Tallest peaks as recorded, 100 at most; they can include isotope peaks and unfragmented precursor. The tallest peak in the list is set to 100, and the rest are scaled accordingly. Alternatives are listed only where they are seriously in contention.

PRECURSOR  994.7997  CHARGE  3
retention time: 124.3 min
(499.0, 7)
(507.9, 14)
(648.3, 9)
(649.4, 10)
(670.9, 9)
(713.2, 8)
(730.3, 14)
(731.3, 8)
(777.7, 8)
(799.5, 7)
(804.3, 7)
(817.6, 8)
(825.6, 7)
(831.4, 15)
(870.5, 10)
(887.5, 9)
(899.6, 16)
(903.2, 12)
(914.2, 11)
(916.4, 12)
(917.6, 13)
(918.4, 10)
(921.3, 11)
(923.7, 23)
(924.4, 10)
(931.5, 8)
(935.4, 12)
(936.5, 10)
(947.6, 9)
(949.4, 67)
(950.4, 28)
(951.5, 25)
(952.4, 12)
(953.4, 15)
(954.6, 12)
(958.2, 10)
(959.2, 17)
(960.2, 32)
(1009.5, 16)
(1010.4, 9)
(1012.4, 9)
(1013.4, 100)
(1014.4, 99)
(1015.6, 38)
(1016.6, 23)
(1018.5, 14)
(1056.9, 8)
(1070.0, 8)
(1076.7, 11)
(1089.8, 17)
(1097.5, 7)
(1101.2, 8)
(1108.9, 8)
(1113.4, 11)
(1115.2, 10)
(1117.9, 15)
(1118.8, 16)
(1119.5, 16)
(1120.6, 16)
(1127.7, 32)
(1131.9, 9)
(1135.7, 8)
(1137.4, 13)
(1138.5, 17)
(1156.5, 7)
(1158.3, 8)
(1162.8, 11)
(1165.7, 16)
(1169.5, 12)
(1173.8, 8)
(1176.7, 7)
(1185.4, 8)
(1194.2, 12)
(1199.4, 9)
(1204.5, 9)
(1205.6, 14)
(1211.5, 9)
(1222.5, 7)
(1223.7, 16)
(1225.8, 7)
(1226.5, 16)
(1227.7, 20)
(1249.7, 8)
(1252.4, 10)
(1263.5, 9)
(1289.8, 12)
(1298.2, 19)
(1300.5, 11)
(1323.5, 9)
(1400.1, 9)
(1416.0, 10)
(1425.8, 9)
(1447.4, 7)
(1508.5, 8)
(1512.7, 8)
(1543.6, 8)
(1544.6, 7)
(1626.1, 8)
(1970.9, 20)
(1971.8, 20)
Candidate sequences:
- ASNWSTTGFGQGQGYTINVPWNQVGM[Oxidation]R[Label:13C(6)15N(4)]	probable, 90%
Mods: oxidation on M26 and a heavy SILAC label on R27
Monoisotopic mass: 2981.3754 Da
Precursor mass error: +0.6 ppm
Intensity explained: 20%
Taxon: Homo sapiens
Interpreted peaks:
713.2: y6-NH3
730.3: y6
731.3: y6 isotope
831.4: y14^2
916.4: y7
923.7: y16^2
1009.5: b10
1010.4: b10 isotope
1013.4: y8
1089.8: y19^2
1117.9: y20^2 or b21-H2O^2
1119.5: b11-H2O
1137.4: b11
1226.5: y10

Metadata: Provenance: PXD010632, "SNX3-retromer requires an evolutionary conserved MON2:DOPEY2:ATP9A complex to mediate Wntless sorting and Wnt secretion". The sample comes from Homo sapiens. The proteins were cleaved with trypsin. Fragmentation by CID; spectra measured on LTQ Orbitrap Velos. Fragment masses are of low resolution, good to about 0.5 m/z.